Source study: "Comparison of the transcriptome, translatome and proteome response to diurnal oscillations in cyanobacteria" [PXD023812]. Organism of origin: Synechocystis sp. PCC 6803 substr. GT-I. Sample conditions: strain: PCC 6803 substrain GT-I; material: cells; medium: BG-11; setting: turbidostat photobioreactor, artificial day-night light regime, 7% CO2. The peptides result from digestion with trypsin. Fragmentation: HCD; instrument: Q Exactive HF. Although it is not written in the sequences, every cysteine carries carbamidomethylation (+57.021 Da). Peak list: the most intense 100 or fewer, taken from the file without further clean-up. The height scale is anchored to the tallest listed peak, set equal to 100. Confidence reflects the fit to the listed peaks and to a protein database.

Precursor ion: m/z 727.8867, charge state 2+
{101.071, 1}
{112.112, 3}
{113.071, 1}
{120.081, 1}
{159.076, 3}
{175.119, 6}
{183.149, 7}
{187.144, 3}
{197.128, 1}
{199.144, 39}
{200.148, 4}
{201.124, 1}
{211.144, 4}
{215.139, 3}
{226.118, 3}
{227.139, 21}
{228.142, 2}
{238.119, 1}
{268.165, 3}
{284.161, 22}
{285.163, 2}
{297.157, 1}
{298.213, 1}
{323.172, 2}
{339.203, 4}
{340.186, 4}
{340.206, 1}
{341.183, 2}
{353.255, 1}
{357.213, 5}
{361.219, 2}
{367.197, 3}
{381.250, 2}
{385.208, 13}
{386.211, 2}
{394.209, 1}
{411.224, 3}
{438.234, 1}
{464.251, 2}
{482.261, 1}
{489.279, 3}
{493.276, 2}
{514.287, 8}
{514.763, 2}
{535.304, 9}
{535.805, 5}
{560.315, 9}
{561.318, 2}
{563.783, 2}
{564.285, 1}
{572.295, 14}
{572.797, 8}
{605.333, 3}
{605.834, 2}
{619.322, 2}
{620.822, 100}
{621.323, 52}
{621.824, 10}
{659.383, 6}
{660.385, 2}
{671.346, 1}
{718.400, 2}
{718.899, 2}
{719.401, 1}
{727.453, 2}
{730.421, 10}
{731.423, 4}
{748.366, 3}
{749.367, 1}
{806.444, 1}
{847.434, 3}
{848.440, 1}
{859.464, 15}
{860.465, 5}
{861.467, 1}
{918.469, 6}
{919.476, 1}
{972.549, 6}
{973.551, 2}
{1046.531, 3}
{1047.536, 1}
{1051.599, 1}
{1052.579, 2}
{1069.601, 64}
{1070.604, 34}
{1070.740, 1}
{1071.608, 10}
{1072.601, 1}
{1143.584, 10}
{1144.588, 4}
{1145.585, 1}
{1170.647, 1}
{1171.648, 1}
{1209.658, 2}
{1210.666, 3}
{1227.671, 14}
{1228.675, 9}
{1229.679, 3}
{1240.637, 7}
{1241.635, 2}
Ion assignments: 175.12 (y1 +R); 619.32 (y5); 748.37 (y6 +E); 847.43 (y7 +V); 918.47 (y8 +A); 1046.53 (y9 +Q); 1143.58 (y10 +P); 572.30 (y10^2); 1240.64 (y11 +P); 620.82 (y11^2); 671.35 (y12^2 +T); 215.14 (b2 +IT); 514.76 (y9-18^2); 563.78 (y10-17^2); 197.13 (b2-18); 187.14 (a2); 297.16 (int. PQA); 323.17 (int. PPQ); 394.21 (int. PPQA); 493.28 (int. PPQAV); 101.07 (Q immonium); 564.29 (y10-17^2 13C); 572.80 (y10^2 13C); 621.32 (y11^2 13C); 621.82 (y11^2 13C2); 749.37 (y6 13C); 848.44 (y7 13C); 919.48 (y8 13C); 1047.54 (y9 13C); 1144.59 (y10 13C); 1145.59 (y10 13C2); 1241.64 (y11 13C)
ID: ITPPQAVEALMER (99%)
Modifications: none | Elemental formula: C63H107N17O20S | Monoisotopic mass: 1453.7599 Da | Precursor mass error: -0.7 ppm | Intensity explained: 38% | Backbone bonds with an ion: 9 of 12 | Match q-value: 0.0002 | Source protein: Glycerol-3-phosphate dehydrogenase [NAD(P)+] (gpsA, P73033) | Precursor neutral mass: 1453.759 Da